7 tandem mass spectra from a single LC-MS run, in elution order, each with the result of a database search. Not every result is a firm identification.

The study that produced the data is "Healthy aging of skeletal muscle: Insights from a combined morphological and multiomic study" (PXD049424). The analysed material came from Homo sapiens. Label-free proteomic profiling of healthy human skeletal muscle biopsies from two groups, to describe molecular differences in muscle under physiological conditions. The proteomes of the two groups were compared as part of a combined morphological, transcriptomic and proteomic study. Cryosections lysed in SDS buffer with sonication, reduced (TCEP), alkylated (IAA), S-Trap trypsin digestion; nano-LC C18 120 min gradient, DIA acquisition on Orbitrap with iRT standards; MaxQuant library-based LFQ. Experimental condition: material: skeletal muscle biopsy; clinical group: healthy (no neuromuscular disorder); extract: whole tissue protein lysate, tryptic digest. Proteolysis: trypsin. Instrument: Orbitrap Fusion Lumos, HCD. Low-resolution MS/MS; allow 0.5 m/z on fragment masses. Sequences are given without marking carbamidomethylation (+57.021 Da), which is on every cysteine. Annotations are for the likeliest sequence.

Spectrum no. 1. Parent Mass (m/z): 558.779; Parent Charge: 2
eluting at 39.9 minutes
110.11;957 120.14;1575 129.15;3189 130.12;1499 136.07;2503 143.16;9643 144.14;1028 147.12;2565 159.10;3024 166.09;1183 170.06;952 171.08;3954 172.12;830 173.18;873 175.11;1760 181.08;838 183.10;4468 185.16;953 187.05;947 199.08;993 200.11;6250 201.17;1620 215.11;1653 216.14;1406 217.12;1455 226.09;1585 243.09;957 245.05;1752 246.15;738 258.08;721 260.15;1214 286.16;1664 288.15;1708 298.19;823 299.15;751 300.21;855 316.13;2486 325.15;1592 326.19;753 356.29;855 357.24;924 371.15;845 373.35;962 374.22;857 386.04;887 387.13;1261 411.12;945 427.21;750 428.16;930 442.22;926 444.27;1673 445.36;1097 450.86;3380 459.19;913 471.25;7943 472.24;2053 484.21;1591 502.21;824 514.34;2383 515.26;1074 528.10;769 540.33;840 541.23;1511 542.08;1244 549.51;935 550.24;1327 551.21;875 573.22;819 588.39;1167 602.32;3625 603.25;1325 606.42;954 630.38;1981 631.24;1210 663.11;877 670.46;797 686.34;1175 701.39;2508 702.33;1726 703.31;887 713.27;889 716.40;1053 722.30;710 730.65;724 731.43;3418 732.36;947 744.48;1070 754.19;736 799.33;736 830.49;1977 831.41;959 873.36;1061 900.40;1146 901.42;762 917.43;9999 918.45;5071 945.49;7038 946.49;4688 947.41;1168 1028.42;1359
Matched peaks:
y1 147.12
y2 246.15
y3 374.22
y4 471.25
y5 602.32
y6 731.43
y7 917.43
y7 2+ 459.19
b2 200.11
b3 386.04
y1-H2O 129.15
y7-NH3 900.40
b2-NH3 183.10
y3-NH3 or y6-H2O 2+ 357.24
Imm-W 159.10
y4 M+1 472.24
y5 M+1 603.25
y6 M+1 732.36
y7-NH3 M+1 901.42
y7 M+1 918.45
Call: AQWEMPQVK (0.99)
Bonds covered: 7 of 8

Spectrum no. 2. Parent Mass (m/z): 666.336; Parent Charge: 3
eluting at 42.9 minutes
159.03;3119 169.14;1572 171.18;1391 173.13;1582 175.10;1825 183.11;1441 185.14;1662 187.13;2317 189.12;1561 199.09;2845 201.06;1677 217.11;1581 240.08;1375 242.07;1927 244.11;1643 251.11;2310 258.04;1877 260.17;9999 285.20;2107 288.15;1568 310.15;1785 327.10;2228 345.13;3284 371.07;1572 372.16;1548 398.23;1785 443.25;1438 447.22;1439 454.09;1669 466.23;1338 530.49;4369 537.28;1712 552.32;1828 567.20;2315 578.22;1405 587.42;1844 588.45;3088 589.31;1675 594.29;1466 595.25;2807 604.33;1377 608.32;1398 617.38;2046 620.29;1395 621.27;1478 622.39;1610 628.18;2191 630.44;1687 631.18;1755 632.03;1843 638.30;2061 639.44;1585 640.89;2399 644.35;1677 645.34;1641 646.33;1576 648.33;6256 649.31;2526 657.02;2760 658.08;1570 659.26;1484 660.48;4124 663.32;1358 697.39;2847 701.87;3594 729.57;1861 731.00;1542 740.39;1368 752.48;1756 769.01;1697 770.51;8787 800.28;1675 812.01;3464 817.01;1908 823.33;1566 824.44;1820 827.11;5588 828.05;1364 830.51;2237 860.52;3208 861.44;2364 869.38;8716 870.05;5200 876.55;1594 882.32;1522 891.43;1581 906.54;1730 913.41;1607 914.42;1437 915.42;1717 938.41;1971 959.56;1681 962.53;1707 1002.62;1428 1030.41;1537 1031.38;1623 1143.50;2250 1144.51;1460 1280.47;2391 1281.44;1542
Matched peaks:
y2 260.17
y9 2+ 530.49
y12 2+ 701.87
y13 2+ 770.51
y14 2+ 827.11
b2 217.11
b3 345.13
b5 595.25
b7 823.33
b8 938.41
b14 2+ 812.01
b15 2+ 869.38
b2-H2O 199.09
b3-H2O 327.10
b5-NH3 578.22
b15-H2O 2+ 860.52
a2 189.12
prec-H2O 3+ 660.48
Call: DTQIHLDDALRSQEDLK (0.50) or DTQLHLDDALRSQEDLK (0.50)

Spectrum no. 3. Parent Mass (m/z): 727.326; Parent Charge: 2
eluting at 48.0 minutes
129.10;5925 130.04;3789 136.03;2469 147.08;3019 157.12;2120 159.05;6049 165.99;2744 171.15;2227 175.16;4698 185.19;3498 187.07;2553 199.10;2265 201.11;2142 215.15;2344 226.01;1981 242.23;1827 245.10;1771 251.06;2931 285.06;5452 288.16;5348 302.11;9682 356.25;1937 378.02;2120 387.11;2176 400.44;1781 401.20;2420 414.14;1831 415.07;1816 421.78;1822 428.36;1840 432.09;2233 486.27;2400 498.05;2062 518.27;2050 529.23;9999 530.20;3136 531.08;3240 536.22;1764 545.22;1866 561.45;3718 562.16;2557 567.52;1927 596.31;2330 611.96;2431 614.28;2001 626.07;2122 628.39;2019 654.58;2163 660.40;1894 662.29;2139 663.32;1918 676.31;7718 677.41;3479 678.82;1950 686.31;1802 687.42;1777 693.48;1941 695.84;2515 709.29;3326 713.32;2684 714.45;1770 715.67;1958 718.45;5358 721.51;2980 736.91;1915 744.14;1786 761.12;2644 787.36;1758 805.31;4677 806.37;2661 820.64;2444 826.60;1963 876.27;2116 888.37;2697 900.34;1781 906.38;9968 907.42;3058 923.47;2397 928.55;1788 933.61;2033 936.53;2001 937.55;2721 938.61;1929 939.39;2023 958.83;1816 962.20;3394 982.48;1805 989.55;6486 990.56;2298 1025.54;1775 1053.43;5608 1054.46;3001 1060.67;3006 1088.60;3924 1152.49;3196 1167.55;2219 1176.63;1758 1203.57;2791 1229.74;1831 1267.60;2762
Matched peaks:
y1 175.16
y3 432.09
y4 529.23
y5 676.31
y6 805.31
y7 906.38
y8 1053.43
y9 1152.49
y10 1267.60
b2 302.11
b3 401.20
y1-H2O 157.12
y3-H2O 414.14
y6-H2O 787.36
y7-H2O 888.37
prec-H2O 2+ 718.45
y4 M+1 530.20
y5 M+1 677.41
y6 M+1 806.37
y7 M+1 907.42
y8 M+1 1054.46
Call: WDVM[Oxidation]TEFPQER (0.99)
Bonds covered: 9 of 10

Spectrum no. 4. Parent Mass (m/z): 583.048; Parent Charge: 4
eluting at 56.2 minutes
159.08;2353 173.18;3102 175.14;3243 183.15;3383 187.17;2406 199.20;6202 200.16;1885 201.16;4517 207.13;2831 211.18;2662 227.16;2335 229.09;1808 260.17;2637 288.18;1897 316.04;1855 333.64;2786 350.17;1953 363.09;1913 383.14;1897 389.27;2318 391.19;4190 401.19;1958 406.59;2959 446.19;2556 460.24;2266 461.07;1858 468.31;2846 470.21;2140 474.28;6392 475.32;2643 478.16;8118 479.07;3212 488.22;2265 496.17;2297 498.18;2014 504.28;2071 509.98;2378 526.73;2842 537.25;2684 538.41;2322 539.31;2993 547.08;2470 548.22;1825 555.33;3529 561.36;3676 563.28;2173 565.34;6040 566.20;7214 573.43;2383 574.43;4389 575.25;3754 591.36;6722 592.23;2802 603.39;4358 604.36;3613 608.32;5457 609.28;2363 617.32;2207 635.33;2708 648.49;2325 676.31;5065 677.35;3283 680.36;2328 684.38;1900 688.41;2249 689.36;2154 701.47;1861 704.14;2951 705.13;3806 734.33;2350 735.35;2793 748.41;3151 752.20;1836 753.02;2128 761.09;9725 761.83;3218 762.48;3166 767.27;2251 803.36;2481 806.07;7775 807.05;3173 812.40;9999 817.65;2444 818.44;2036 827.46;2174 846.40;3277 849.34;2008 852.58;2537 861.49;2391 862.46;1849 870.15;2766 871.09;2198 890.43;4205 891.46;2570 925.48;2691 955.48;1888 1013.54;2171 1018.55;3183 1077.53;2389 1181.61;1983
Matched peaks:
y2 260.17
y3 446.19
y5 688.41
y6 803.36
y7 890.43
y8 1018.55
y9 1181.61
y11 2+ 705.13
y12 2+ 762.48
y13 2+ 806.07
y14 2+ 870.15
b3 363.09
b4 478.16
a5 563.28
y9 2+ or b5 591.36
Imm-W 159.08
b4 M+1 479.07
y7 M+1 891.46
Call: KAYDLQSDNLYKSDLEWLK (0.99)
Bonds covered: 13 of 18

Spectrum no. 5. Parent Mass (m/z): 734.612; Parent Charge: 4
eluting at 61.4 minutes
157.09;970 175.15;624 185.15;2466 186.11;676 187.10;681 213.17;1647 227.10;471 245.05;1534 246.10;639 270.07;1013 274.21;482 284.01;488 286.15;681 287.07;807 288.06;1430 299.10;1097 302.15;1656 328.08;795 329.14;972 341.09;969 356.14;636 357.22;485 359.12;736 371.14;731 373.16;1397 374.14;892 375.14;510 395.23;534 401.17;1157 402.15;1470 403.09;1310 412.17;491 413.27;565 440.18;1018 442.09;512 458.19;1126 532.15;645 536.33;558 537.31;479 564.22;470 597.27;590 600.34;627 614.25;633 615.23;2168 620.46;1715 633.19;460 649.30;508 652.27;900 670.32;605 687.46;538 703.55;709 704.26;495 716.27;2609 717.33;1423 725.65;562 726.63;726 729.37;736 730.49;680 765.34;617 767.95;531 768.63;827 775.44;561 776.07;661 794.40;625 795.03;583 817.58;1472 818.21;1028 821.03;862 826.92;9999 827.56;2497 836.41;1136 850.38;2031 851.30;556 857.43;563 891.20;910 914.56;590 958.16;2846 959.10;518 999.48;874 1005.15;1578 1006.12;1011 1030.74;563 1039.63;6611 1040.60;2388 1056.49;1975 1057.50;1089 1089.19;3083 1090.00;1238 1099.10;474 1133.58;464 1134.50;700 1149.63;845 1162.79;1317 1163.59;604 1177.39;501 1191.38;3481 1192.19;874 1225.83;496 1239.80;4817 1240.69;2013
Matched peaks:
y1 175.15
y2 288.06
y3 401.17
y5 600.34
y6 729.37
y7 857.43
y9 1149.63
y12 2+ 768.63
y14 2+ 914.56
y15 2+ 958.16
y16 2+ 1039.63
y17 2+ 1089.19
y18 2+ 1162.79
y19 2+ 1191.38
y20 2+ 1239.80
y20 3+ 826.92
b2 157.09
b3 286.15
b5 458.19
b14 2+ 765.34
b5-H2O 440.18
y13 2+ or y21 3+ 850.38
Call: VGETAPGFVYSEYEKEYEKEQALIR (0.99)
Bonds covered: 18 of 24

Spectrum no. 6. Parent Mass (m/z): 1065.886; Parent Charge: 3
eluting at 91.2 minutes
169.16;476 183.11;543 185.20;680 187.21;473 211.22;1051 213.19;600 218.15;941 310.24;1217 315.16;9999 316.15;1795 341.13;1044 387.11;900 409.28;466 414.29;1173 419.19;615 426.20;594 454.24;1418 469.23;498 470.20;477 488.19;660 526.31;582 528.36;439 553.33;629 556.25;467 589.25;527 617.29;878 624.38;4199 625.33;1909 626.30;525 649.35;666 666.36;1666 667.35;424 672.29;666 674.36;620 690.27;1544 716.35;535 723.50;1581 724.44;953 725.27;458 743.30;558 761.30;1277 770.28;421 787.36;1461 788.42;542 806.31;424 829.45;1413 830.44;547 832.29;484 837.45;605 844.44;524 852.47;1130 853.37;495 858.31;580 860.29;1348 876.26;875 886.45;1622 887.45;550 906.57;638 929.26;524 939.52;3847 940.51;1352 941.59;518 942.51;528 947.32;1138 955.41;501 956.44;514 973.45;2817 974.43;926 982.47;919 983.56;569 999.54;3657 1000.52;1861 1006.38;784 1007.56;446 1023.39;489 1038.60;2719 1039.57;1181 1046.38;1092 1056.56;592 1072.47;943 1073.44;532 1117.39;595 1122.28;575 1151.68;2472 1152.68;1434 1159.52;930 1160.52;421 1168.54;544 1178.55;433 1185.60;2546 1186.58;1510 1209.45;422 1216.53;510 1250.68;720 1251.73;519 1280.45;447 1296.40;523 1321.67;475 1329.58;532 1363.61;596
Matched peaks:
y2 218.15
y3 315.16
y4 414.29
y6 624.38
y7 723.50
y8 852.47
y9 939.52
y10 1038.60
y11 1151.68
y12 1250.68
b2 213.19
b3 310.24
b5 553.33
b6 666.36
b7 829.45
b8 886.45
b9 999.54
b10 1056.56
b11 1185.60
b18 2+ 973.45
b6-NH3 649.35
b9-NH3 982.47
b11-NH3 1168.54
a2 185.20
y6 M+1 625.33
b6 M+1 667.35
y7 M+1 724.44
b7 M+1 830.44
y8 M+1 853.37
b8 M+1 887.45
y9 M+1 940.51
b9-NH3 M+1 983.56
b9 M+1 1000.52
y11 M+1 1152.68
b11 M+1 1186.58
y12 M+1 1251.73
Call: VLPENIYGIGEPCETSDAVLVSEVPLVPAK (0.99)
Bonds covered: 19 of 29

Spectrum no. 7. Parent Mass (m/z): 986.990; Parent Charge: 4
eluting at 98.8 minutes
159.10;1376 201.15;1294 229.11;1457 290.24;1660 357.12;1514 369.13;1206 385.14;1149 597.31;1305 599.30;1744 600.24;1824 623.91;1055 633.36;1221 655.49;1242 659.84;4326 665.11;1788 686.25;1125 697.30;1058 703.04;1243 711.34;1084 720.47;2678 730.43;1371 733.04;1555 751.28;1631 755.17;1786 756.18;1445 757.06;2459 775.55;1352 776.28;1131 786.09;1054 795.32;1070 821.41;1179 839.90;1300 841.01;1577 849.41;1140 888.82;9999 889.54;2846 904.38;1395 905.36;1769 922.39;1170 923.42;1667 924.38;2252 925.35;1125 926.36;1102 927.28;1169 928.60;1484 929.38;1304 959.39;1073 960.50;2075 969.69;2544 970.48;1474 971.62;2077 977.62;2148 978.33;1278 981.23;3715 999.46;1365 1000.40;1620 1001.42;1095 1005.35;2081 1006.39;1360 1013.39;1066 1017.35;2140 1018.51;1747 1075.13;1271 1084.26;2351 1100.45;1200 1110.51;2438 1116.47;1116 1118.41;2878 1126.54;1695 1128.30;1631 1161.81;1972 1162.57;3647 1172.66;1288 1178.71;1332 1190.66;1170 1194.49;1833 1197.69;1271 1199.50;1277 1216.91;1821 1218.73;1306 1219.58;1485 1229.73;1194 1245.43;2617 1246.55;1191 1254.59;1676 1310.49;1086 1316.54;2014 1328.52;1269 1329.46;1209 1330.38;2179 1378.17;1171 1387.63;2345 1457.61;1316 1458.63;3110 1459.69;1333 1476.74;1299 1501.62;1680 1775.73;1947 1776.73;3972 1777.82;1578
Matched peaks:
y8 904.38
y9 1017.35
y10 1116.47
y11 1245.43
y12 1316.54
y13 1387.63
y14 1458.63
y16 2+ 839.90
y17 1775.73
y17 2+ 888.82
y20 2+ 1084.26
y23 2+ 1218.73
b8 924.38
b9 981.23
b10 1110.51
b12 2+ 655.49
b22 2+ 1162.57
y9-NH3 1000.40
Imm-W 159.10
b8 M+1 925.35
y9-NH3 M+1 1001.42
y9 M+1 1018.51
y11 M+1 1246.55
y14 M+1 1459.69
Call: LGHLVSWMGEQAEALGVEVYPGYAAAEVLFHDDGSVK (0.99)
Bonds covered: 16 of 36